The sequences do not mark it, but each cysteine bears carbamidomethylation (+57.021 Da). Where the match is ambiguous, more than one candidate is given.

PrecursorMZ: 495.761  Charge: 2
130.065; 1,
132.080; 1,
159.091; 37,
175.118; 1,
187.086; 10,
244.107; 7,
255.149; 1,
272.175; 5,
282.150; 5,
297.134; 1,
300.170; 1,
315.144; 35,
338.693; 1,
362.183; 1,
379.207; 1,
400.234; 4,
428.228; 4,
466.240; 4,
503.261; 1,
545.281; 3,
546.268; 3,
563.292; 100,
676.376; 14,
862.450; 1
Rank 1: AGWLPSFGR (very strong)
Modifications: none
Molecular formula: C47H67N13O11
Calculated monoisotopic mass: 989.5083 Da
Species: Homo sapiens
Stretches of unproven order: A1-G2, F7-G8
Peak identities: 175.118 -> y1, 379.207 -> y3, 466.240 -> y4, 563.292 -> y5, 282.150 -> y5++, 676.376 -> y6, 338.693 -> y6++, 862.450 -> y7, 315.144 -> b3, 428.228 -> b4, 362.183 -> y3-NH3, 545.281 -> y5-H2O, 546.268 -> y5-NH3, 297.134 -> b3-H2O, 400.234 -> a4, 244.107 -> int GW, 272.175 -> int WL-CO, 300.170 -> int WL, 159.091 -> imm W

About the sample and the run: Organism: Homo sapiens. Peptides were fragmented with HCD.